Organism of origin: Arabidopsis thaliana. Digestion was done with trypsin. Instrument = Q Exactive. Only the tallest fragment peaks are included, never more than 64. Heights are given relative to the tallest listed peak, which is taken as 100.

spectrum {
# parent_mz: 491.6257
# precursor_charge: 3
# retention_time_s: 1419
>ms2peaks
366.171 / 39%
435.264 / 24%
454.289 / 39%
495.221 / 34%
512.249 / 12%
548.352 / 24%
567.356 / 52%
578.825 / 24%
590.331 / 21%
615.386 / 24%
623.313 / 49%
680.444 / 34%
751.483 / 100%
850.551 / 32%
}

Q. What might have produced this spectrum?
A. {"HLDEKVALLHLGK": "high"}

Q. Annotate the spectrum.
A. b3 = 366.171 | b4 = 495.221 | y5 = 567.356 | b10(2+) = 578.825 | b5 = 623.313 | y6 = 680.444 | y7 = 751.483 | y8 = 850.551

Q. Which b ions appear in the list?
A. b3, b4, b5 and b10.